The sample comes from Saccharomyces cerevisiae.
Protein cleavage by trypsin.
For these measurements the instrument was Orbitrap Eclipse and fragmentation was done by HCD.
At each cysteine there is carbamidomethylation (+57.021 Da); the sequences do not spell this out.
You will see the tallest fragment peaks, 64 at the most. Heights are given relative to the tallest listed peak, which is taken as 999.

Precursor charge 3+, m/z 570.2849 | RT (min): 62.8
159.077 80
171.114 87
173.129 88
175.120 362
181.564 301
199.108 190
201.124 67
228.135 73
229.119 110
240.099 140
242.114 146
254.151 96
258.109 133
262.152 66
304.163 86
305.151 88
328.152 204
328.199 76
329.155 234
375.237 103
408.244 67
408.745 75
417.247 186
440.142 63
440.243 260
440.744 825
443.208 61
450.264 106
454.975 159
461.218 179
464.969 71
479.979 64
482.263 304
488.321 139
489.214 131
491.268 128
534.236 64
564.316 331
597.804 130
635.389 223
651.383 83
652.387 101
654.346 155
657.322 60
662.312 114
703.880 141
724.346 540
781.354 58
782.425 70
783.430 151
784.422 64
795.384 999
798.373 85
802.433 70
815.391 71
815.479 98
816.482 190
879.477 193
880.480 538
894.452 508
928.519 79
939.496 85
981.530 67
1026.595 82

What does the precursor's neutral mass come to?
First m/z − 1.00728, then × 3: 1707.833 Da.

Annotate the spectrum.
795.384 y6, 724.346 y5, 894.452 y7, 175.120 y1, 564.316 y4, 417.247 y3, 254.151 b3-18, 304.163 y2, 159.077 b2, 815.391 b8

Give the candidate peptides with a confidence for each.
GTLDSNGK(ac)VACFLER (confident)

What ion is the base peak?
The ion observed at m/z 795.384 is y6. It represents the last 6 residues (ACFLER), charge 1+.

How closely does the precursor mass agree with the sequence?
The calculated m/z equals 570.2823; accordingly, the error equals +4.6 ppm.